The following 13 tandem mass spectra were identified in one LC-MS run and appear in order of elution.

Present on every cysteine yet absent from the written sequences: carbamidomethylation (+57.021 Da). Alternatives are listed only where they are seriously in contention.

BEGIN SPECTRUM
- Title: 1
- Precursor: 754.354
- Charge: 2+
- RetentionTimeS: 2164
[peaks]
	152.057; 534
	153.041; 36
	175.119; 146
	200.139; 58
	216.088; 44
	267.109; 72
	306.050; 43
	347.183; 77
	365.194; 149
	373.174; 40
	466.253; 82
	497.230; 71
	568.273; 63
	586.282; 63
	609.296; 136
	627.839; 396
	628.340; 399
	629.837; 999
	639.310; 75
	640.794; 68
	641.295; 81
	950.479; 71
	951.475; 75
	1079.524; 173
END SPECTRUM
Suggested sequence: NLHESLM(+15.99)NSPGHR
Estimated confidence: 0.90
Annotated peaks: 175.119 = y_1, 200.139 = a_2, 347.183 = b_3-H2O, 365.194 = b_3, 466.253 = y_4, 640.794 = y_11²⁺, 641.295 = y_11²⁺ M+1, 950.479 = y_9-CH4SO, 951.475 = y_9-CH4SO M+1, 1079.524 = y_10-CH4SO

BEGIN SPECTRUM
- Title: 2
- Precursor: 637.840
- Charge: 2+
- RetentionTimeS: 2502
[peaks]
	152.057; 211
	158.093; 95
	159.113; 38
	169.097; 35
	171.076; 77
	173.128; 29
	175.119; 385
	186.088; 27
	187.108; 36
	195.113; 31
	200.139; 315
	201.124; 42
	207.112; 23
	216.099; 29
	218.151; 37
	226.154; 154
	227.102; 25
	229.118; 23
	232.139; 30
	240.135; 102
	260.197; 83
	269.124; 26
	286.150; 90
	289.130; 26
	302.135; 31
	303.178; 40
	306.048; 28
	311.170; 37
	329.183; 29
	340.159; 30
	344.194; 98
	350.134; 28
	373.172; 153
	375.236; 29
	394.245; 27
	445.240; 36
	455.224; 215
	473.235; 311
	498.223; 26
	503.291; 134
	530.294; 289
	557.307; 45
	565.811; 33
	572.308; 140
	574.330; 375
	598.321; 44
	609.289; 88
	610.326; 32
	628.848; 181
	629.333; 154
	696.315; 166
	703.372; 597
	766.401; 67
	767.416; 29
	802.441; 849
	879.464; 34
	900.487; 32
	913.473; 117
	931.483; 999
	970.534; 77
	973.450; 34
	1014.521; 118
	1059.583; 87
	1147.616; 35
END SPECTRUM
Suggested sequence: SGAKEVEASIQR
Estimated confidence: 0.99
Annotated peaks: 158.093 = y_1-NH3, 173.128 = int SI-CO, 175.119 = y_1, 200.139 = int AK, 201.124 = int SI, 216.099 = b_3, 229.118 = int EV, 286.150 = y_2-NH3, 303.178 = y_2, 311.170 = int AKE-H2O, 329.183 = int AKE, 344.194 = b_4, 445.240 = a_5, 455.224 = b_5-H2O, 473.235 = b_5, 503.291 = y_4, 530.294 = y_9²⁺, 557.307 = y_5-NH3, 565.811 = y_10²⁺, 572.308 = b_6, 574.330 = y_5, 703.372 = y_6, 802.441 = y_7, 913.473 = y_8-H2O, 931.483 = y_8, 1059.583 = y_9

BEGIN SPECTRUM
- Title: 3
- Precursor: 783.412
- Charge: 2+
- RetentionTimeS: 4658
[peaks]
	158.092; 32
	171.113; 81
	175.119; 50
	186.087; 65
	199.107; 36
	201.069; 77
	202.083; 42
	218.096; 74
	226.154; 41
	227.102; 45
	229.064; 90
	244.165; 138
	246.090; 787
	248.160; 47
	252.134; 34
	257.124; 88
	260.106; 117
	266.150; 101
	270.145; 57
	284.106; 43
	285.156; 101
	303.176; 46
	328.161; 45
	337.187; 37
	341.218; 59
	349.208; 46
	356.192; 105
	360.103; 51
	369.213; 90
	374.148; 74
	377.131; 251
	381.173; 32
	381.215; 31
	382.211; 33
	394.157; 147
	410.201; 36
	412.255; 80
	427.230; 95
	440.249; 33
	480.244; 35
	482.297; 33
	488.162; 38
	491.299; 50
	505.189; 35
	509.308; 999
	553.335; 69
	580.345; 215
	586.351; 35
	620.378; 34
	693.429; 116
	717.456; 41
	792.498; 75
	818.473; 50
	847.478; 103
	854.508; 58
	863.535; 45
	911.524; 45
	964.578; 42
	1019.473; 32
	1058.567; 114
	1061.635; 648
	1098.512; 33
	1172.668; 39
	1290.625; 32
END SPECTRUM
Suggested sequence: MNMQPTAVIAPPAPK
Estimated confidence: 0.99
Annotated peaks: 199.107 = int PT, 218.096 = a_2, 226.154 = y_2-H2O, 229.064 = b_2-NH3, 244.165 = y_2, 246.090 = b_2, 252.134 = int PTA-H2O, 260.106 = int MQ, 266.150 = int APP, 270.145 = int PTA, 337.187 = int APPA, 360.103 = b_3-NH3, 369.213 = int PTAV, 374.148 = int NMQ, 377.131 = b_3, 412.255 = y_4, 482.297 = int PTAVI, 488.162 = b_4-NH3, 505.189 = b_4, 509.308 = y_5, 553.335 = int PTAVIA, 580.345 = y_6, 586.351 = y_12-H2O²⁺, 693.429 = y_7, 792.498 = y_8, 863.535 = y_9, 964.578 = y_10, 1061.635 = y_11, 1172.668 = y_12-NH3
Probably mixed in: AVNAAVKPEIDSGKLHALALTTK (3+), giving 171.113 = b_2, 248.160 = y_2, 285.156 = b_3, 349.208 = y_3, 356.192 = b_4, 427.230 = b_5, 854.508 = y_8

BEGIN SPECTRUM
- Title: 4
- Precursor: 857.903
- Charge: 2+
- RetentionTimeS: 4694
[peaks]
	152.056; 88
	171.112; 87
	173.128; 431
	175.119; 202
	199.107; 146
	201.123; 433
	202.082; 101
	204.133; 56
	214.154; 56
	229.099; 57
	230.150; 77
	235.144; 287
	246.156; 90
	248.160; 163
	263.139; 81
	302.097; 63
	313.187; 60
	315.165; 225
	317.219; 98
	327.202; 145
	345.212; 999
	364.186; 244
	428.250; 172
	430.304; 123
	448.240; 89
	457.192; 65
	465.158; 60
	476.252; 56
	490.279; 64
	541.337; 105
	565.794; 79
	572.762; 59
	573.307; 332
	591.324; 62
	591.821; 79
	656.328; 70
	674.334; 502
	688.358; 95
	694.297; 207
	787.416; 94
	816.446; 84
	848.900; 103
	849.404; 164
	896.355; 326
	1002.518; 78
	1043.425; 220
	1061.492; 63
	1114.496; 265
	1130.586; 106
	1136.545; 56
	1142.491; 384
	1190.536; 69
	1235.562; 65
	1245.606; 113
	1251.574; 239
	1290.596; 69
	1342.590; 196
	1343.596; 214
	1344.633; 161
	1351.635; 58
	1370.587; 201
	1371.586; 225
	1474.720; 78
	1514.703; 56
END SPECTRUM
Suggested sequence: GRYMADSDFVPMPTK
Estimated confidence: 0.99
Annotated peaks: 230.150 = y_2-H2O, 248.160 = y_2, 327.202 = y_3-H2O, 345.212 = y_3, 465.158 = int DSDF, 476.252 = y_4, 573.307 = y_5, 694.297 = b_6, 848.900 = p-H2O²⁺, 849.404 = p-H2O²⁺ M+1, 896.355 = b_8, 1043.425 = b_9, 1114.496 = a_10, 1142.491 = b_10, 1190.536 = y_11-NH3, 1342.590 = a_12, 1343.596 = a_12 M+1, 1370.587 = b_12, 1371.586 = b_12 M+1

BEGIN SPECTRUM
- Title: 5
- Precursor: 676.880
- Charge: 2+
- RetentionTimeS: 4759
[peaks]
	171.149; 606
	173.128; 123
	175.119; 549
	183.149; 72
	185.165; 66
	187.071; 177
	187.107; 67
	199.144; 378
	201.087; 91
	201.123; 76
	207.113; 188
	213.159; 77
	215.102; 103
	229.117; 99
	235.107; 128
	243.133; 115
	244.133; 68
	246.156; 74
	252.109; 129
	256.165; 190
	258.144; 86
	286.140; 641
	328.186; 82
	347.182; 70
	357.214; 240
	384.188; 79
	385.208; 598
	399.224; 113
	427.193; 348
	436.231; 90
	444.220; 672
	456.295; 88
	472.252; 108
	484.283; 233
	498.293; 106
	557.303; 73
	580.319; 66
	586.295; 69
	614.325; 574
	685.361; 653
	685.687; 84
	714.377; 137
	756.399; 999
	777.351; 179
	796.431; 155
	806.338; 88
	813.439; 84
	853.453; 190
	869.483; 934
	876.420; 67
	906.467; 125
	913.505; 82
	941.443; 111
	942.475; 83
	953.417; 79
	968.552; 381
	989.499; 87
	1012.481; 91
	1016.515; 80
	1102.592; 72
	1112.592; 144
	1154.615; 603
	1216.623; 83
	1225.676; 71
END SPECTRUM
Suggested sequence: VVGEVIAAGIPGDR
Estimated confidence: 0.99
Annotated peaks: 171.149 = a_2, 175.119 = y_1, 185.165 = int VI-CO, 187.071 = int GE, 199.144 = b_2, 201.123 = int EV-CO, 213.159 = int VI, 229.117 = int EV, 256.165 = b_3, 286.140 = int VGE, 357.214 = a_4, 385.208 = b_4, 399.224 = int GEVI, 427.193 = y_4-NH3, 444.220 = y_4, 557.303 = y_5, 614.325 = y_6, 685.361 = y_7, 756.399 = y_8, 869.483 = y_9, 968.552 = y_10, 1154.615 = y_12
Probably mixed in: HNLLVPEDFGGR (2+), giving 252.109 = b_2, 436.231 = y_4, 777.351 = y_7, 876.420 = y_8, 989.499 = y_9, 1102.592 = y_10, 1216.623 = y_11

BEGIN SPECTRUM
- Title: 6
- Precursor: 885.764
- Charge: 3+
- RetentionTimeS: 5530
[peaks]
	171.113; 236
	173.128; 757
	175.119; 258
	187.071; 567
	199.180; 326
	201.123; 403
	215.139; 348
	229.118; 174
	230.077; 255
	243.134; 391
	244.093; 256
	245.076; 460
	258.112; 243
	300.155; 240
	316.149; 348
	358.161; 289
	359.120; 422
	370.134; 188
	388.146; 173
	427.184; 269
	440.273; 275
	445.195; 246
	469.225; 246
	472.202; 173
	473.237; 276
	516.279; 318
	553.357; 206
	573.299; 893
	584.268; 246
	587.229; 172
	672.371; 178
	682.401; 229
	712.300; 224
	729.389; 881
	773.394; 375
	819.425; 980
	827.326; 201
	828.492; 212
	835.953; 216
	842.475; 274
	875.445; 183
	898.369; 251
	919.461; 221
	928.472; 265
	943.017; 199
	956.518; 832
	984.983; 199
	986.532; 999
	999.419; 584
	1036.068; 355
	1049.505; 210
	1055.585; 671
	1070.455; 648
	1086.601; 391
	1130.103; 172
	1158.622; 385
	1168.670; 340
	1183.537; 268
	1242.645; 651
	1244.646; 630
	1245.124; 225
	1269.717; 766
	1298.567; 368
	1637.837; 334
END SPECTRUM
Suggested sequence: SLDELEMAEPCSQQELLEIHRK
Estimated confidence: 0.90
Annotated peaks: 173.128 = a_2, 201.123 = b_2, 316.149 = b_3, 358.161 = int LDE, 427.184 = b_4-H2O, 440.273 = y_3, 445.195 = b_4, 553.357 = y_4, 682.401 = y_5, 819.425 = y_13²⁺, 919.461 = y_15²⁺, 984.983 = y_16²⁺, 1049.505 = y_17²⁺, 1637.837 = y_13

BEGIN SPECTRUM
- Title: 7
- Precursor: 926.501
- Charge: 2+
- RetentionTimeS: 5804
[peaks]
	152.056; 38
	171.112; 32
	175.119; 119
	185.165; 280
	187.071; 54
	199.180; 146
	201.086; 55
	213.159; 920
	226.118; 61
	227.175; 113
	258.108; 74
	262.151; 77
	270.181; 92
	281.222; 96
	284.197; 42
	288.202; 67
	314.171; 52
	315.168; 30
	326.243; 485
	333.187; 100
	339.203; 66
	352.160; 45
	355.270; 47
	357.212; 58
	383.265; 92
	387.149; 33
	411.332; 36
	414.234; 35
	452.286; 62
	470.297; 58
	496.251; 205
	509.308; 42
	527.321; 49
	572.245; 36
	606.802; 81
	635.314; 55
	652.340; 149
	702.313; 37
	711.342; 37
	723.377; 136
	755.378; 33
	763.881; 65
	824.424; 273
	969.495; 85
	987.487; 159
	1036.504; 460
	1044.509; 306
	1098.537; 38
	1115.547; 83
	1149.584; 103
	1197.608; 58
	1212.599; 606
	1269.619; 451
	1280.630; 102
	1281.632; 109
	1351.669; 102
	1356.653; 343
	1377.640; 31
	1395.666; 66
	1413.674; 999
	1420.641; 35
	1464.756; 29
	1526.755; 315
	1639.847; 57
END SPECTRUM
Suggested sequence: VLIIGSGPAGYTAGVYASR
Estimated confidence: 0.99
Annotated peaks: 171.112 = int IG, 175.119 = y_1, 185.165 = a_2, 199.180 = int LI-CO, 213.159 = b_2, 226.118 = int GPA, 227.175 = int LI, 262.151 = y_2, 284.197 = int IIG, 315.168 = int IGSG, 326.243 = b_3, 333.187 = y_3, 496.251 = y_4, 606.802 = y_12²⁺, 635.314 = y_13²⁺, 652.340 = y_6, 723.377 = y_7, 763.881 = y_16²⁺, 824.424 = y_8, 987.487 = y_9, 1044.509 = y_10, 1115.547 = y_11, 1212.599 = y_12, 1269.619 = y_13, 1356.653 = y_14, 1395.666 = y_15-H2O, 1413.674 = y_15, 1526.755 = y_16, 1639.847 = y_17
Probably mixed in: AANWNVVEPGDTVPDLR (2+), giving 288.202 = y_2, 755.378 = b_7, 969.495 = y_9, 1098.537 = y_10, 1197.608 = y_11

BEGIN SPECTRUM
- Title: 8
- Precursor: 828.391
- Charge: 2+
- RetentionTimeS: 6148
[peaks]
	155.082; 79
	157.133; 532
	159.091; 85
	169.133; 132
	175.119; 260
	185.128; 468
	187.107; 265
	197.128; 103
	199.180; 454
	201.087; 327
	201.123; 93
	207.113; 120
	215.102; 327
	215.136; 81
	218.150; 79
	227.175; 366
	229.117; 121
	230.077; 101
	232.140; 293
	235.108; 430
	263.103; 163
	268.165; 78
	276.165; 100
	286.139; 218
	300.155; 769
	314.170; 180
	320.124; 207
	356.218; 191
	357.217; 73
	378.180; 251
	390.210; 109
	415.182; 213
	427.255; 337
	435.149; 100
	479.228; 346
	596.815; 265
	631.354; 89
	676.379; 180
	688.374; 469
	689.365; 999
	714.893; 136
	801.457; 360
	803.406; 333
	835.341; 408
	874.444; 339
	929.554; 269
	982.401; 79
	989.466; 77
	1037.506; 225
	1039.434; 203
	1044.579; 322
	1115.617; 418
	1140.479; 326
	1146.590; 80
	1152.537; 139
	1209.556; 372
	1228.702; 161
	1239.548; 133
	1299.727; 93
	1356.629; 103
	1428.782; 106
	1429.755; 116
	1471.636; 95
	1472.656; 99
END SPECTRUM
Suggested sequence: ALDFGDYANPLTCAK
Estimated confidence: 0.99
Annotated peaks: 157.133 = a_2, 185.128 = b_2, 201.123 = y_2-NH3, 218.150 = y_2, 300.155 = b_3, 320.124 = int DFG, 378.180 = y_3, 435.149 = int DFGD, 479.228 = y_4, 689.365 = y_6, 803.406 = y_7, 874.444 = y_8, 1037.506 = y_9, 1152.537 = y_10, 1209.556 = y_11, 1356.629 = y_12
Probably mixed in: LIEALADKLGAAVGASR (2+), giving 175.119 = y_1, 227.175 = b_2, 356.218 = b_3, 390.210 = y_4, 427.255 = b_4, 631.354 = y_7, 688.374 = y_8, 801.457 = y_9, 929.554 = y_10, 1044.579 = y_11, 1115.617 = y_12, 1228.702 = y_13, 1428.782 = y_15

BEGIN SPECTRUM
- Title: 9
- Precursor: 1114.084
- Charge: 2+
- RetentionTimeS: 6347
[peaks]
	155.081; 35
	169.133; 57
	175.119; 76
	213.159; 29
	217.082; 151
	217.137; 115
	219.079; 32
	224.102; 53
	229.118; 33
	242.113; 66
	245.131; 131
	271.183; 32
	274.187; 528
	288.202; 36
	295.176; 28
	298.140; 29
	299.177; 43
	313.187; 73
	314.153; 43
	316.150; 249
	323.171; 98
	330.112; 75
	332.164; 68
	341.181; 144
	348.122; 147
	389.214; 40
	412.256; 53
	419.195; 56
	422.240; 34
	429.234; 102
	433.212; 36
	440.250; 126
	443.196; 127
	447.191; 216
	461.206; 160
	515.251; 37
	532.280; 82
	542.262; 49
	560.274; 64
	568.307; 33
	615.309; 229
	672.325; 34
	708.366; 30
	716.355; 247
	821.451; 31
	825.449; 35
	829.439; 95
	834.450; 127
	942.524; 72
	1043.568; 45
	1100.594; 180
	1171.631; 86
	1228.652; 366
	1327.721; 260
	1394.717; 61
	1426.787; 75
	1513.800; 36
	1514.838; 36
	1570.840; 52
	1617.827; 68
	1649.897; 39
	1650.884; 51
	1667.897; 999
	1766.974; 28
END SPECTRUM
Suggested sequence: IMSEVPGSVVGAGTLITPEDVR
Estimated confidence: 0.99
Annotated peaks: 155.081 = int PG, 175.119 = y_1, 217.082 = int SE, 217.137 = a_2, 219.079 = int MS, 224.102 = int PGS-H2O, 229.118 = int EV, 242.113 = int PGS, 245.131 = b_2, 274.187 = y_2, 298.140 = int SEV-H2O, 314.153 = b_3-H2O, 316.150 = int SEV, 330.112 = int MSE-H2O, 332.164 = b_3, 341.181 = int VPGS, 348.122 = int MSE, 389.214 = y_3, 433.212 = a_4, 440.250 = int PGSVV, 443.196 = b_4-H2O, 447.191 = int MSEV, 461.206 = b_4, 532.280 = a_5, 542.262 = b_5-H2O, 560.274 = b_5, 615.309 = y_5, 716.355 = y_6, 825.449 = y_17-H2O²⁺, 829.439 = y_7, 834.450 = y_17²⁺, 942.524 = y_8, 1043.568 = y_9, 1100.594 = y_10, 1171.631 = y_11, 1228.652 = y_12, 1327.721 = y_13, 1426.787 = y_14, 1570.840 = y_16, 1649.897 = y_17-H2O, 1667.897 = y_17, 1766.974 = y_18

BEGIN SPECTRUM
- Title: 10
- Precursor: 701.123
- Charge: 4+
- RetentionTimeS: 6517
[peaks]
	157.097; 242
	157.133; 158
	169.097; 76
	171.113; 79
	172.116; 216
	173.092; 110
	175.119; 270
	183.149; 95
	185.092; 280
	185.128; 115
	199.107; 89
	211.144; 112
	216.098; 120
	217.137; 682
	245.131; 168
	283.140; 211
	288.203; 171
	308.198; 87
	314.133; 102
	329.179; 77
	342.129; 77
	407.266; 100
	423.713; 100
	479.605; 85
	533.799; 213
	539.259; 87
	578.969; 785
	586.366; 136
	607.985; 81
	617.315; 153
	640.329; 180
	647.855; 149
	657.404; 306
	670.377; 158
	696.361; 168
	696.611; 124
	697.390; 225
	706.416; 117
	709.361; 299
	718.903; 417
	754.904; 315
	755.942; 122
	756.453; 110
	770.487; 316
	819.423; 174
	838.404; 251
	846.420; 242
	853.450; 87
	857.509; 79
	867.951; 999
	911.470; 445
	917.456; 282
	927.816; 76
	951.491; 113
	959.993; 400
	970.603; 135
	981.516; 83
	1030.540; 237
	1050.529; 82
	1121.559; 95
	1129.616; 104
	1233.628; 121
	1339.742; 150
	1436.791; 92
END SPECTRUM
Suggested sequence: MLNTILHGTPTDAPPLVIAHGLYGSGR
Estimated confidence: 0.90
Annotated peaks: 175.119 = y_1, 217.137 = a_2, 245.131 = b_2, 308.198 = int PPL, 314.133 = int PTD, 329.179 = int LNT, 407.266 = int PPLV, 423.713 = y_8²⁺, 479.605 = y_14³⁺, 539.259 = y_5, 670.377 = y_13²⁺, 709.361 = y_7, 718.903 = y_14²⁺, 846.420 = y_8, 853.450 = y_17-H2O²⁺, 917.456 = y_9, 981.516 = b_9, 1030.540 = y_10, 1129.616 = y_11, 1339.742 = y_13, 1436.791 = y_14

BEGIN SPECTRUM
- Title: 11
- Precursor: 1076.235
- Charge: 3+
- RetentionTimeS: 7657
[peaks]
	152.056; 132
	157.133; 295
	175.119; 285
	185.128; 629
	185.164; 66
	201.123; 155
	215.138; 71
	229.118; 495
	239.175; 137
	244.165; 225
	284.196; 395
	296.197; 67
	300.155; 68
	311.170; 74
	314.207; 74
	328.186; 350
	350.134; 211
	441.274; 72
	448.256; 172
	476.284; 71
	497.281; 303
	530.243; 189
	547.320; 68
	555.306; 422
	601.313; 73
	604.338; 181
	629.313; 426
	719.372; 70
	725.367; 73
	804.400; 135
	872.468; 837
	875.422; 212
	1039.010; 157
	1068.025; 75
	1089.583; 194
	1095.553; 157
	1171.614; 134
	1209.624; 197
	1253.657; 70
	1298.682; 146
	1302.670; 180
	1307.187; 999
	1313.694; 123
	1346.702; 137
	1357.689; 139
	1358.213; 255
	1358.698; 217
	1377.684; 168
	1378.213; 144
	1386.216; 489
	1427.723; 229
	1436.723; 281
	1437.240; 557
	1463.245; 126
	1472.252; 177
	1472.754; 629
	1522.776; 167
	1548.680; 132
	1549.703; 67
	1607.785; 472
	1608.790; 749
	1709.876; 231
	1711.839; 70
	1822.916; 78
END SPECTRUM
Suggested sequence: ALVATGTPVNLLAAGEMRDLTTEQMGALGVAR
Estimated confidence: 0.90
Annotated peaks: 157.133 = a_2, 175.119 = y_1, 185.128 = b_2, 284.196 = b_3, 311.170 = int PVN, 1039.010 = y_20²⁺, 1089.583 = b_22-H2O²⁺, 1095.553 = y_21²⁺, 1307.187 = y_25²⁺, 1346.702 = y_13, 1357.689 = y_26²⁺, 1386.216 = y_27²⁺, 1427.723 = y_28-H2O²⁺, 1436.723 = y_28²⁺, 1463.245 = y_29-H2O²⁺, 1472.252 = y_29²⁺

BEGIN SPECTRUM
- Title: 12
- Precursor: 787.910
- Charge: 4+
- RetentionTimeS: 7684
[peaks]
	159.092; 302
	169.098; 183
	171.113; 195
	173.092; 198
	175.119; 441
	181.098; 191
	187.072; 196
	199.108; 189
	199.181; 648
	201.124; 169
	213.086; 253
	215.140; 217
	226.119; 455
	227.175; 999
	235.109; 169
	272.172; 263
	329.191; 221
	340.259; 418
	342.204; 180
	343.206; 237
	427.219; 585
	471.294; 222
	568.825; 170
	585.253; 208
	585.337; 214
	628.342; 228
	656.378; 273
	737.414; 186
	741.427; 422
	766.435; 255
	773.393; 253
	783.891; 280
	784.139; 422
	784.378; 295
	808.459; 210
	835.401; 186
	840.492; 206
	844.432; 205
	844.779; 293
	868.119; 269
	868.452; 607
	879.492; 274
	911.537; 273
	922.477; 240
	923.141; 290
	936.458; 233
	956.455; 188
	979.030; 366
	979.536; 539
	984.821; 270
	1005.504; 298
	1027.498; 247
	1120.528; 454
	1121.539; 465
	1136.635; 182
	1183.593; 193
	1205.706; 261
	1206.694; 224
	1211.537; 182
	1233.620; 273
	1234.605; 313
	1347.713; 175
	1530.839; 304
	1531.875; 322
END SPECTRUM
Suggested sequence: VDKLMDAYQQPTLDPDIAAALAAYVAEKK
Estimated confidence: 0.90
Annotated peaks: 737.414 = y_6, 773.393 = b_7, 808.459 = y_7, 879.492 = y_8, 936.458 = b_8, 979.030 = y_19²⁺, 979.536 = y_19²⁺ M+1, 1205.706 = y_12, 1530.839 = y_15

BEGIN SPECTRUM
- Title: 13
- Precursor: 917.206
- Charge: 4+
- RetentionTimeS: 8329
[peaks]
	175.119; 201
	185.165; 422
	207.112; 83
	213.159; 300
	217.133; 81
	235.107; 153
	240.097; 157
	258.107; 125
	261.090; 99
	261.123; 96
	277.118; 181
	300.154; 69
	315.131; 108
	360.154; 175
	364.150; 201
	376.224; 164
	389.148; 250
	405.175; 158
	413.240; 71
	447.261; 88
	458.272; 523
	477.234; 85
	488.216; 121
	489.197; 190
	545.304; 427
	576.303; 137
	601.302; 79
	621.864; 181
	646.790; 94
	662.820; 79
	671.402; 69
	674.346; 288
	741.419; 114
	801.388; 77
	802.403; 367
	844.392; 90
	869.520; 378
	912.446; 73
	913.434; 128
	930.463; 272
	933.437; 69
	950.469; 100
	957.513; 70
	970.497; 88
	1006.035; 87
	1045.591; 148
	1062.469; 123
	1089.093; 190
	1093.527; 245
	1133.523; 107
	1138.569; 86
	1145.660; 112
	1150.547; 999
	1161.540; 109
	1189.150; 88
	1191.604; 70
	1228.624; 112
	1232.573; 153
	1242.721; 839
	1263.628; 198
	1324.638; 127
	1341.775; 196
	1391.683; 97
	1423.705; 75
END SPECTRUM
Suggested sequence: LVYAEPENQEAKDLLADVFEQIGYQQESPSVR
Estimated confidence: 0.90
Annotated peaks: 175.119 = y_1, 185.165 = a_2, 207.112 = int YA-CO, 213.159 = b_2, 235.107 = int YA, 240.097 = int QE-H2O, 258.107 = int QE, 277.118 = int FE, 300.154 = int LAD, 364.150 = int YAE, 376.224 = b_3, 405.175 = int FEQ, 413.240 = int DLLA, 447.261 = b_4, 458.272 = y_4, 545.304 = y_5, 576.303 = b_5, 674.346 = y_6, 802.403 = b_7, 912.446 = y_8-H2O, 913.434 = y_8-NH3, 930.463 = y_8, 950.469 = b_17²⁺, 1093.527 = y_9, 1133.523 = y_10-NH3, 1138.569 = y_20-H2O²⁺, 1150.547 = y_10, 1263.628 = y_11, 1391.683 = y_12, 1423.705 = b_25-H2O²⁺

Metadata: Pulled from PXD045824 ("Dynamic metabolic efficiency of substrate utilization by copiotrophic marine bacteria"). The study's record names Alteromonas macleodii and Ruegeria pomeroyi DSS-3. Recorded for this sample: strain: DSS-3; material: cells; medium: glucose + acetate. Protease used: trypsin. The mass spectrometer was Orbitrap Fusion.